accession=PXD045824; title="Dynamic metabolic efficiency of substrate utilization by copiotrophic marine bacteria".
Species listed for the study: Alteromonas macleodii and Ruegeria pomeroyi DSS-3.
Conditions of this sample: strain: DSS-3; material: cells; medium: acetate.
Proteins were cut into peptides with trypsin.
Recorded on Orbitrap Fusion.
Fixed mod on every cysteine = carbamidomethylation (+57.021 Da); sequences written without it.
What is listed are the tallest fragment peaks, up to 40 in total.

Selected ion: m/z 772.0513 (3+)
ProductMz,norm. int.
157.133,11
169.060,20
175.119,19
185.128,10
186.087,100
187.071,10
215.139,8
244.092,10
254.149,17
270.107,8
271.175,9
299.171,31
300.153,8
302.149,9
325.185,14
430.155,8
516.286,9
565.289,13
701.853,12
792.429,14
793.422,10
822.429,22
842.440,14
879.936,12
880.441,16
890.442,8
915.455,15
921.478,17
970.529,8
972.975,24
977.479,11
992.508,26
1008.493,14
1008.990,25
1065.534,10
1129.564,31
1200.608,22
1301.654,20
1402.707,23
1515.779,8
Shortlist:
* ANLADAN[+0.9840]GALTTAHAEYINAVGR (0.98)
Molecular formula: C98H156N30O35
Monoisotopic mass: 2313.1349 Da
Precursor mass error: -1.2 ppm
Backbone bonds with an ion: 16 of 22
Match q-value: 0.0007
Observed mass: 2313.132 Da
Peak assignments:
175.119  y1
516.286  y5
792.429  y7
921.478  y8
992.508  y9
1129.564  y10
565.289  y10++
1200.608  y11
1301.654  y12
1402.707  y13
701.853  y13++
1515.779  y14
822.429  y16++
879.936  y17++
915.455  y18++
972.975  y19++
1008.493  y20++
186.087  b2
299.171  b3
169.060  b2-NH3
271.175  a3
157.133  internal LA-CO
185.128  internal LA
187.071  internal AD
215.139  internal LT
244.092  internal AN[+0.9840]G
300.153  internal LAD
880.441  y17++ isotope
1008.990  y20++ isotope